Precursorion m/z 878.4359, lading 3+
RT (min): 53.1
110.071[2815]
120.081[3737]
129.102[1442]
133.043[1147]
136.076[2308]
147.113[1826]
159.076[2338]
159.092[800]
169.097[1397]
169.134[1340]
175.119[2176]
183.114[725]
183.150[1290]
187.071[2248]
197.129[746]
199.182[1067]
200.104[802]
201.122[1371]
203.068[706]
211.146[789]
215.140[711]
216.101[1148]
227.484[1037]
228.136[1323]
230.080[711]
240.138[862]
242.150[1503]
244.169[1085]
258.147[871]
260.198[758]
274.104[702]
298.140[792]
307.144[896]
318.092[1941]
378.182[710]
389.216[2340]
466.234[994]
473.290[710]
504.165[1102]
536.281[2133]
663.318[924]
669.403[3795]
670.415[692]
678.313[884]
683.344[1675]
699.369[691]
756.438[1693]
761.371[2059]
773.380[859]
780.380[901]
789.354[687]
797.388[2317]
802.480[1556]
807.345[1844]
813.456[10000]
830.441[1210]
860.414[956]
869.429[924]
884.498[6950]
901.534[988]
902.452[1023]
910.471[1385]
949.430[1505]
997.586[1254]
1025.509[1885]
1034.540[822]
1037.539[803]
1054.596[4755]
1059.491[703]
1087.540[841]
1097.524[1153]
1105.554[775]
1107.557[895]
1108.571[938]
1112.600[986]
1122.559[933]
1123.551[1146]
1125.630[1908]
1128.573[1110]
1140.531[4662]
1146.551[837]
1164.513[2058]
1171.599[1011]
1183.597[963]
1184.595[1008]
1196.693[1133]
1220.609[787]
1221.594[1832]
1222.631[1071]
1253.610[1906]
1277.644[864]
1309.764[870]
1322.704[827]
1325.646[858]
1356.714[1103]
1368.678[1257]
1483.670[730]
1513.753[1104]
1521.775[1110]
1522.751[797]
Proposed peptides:
1. AAGSYDLEAASAGLC[+57.0215]AAGLAGSPVGAGLR - near certain
Modifications: carbamidomethylation on C15
Calculated mass: 2632.2915 Da
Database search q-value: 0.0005
Residues whose order the peaks leave open: A1-G3, S4-L7, S11-G13, P23-V24, G25-L28
Identified fragments: 133.04 [imm C(cam)], 136.08 [imm Y], 175.12 [y1], 200.10 [b3], 228.14 [internal-VGA], 242.15 [internal-AGL], 473.29 [y5], 669.40 [y7], 678.31 [b7], 756.44 [y8], 789.35 [b8-18], 807.35 [b8], 813.46 [y9], 884.50 [y10], 949.43 [b10], 997.59 [y11], 1054.60 [y12], 1125.63 [y13], 1164.51 [b13], 1196.69 [y14], 1356.71 [y15]

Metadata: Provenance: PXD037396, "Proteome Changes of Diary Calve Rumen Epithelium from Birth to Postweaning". The sample material stems from Bos taurus. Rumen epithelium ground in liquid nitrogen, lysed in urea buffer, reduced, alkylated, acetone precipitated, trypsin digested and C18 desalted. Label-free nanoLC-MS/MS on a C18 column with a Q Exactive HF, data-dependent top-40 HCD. Experimental condition: strain: Holstein; material: rumen epithelium. Protease for the digest: trypsin. Fragment spectra were generated by HCD and measured on Q Exactive HF.